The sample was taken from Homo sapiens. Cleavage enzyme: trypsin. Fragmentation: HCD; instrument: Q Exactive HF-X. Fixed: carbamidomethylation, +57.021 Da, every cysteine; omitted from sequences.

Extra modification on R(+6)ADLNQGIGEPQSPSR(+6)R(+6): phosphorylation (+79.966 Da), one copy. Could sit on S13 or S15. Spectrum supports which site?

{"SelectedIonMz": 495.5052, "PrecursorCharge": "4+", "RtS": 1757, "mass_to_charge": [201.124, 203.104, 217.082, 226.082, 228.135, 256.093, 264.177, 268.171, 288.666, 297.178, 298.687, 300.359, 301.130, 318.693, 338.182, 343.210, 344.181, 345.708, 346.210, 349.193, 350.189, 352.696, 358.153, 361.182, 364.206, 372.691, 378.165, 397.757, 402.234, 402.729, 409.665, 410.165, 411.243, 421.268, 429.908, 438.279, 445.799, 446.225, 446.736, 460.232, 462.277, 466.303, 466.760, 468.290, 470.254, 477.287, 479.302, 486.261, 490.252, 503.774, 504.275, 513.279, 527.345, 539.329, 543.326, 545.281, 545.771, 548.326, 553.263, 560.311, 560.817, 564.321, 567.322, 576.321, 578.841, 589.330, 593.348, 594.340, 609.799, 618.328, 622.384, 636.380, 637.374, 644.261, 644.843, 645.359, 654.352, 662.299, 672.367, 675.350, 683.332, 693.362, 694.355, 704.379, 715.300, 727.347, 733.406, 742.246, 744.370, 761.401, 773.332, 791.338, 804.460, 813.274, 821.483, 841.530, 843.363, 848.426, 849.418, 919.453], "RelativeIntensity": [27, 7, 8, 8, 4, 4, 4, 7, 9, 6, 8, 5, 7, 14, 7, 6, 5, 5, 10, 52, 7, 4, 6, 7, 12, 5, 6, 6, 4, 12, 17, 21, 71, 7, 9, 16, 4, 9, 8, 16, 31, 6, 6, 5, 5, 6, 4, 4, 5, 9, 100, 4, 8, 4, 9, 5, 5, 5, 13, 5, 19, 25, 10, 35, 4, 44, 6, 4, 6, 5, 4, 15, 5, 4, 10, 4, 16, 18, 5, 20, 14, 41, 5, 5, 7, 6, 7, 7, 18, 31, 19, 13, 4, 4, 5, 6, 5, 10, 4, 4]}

Localized to S13: R(+6)ADLNQGIGEPQS(ph)PSR(+6)R(+6). Localization to S13 is in line with y4^2 at 264.177 and y4 at 527.345; localization to S15 is not.

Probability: 0.95
Fragment assignments: y9-98^2 = 504.275, y7-98^2 = 411.243, b3 = 349.193, y11-98^2 = 589.330, b5 = 576.321, b7 = 761.401, b4 = 462.277, y10-98^2 = 560.817, b7-17 = 744.370, y7^2 = 460.232, y9^2 = 553.263, b5^2 = 288.666, y5-98^2 = 298.687, y4 = 527.345, a7 = 733.406, y10^2 = 609.799, b7-17^2 = 372.691, b6-17^2 = 344.181, a5 = 548.326, b6 = 704.379, y7-98 = 821.483, b6^2 = 352.696, internal LN = 228.135, y7 = 919.453, y4^2 = 264.177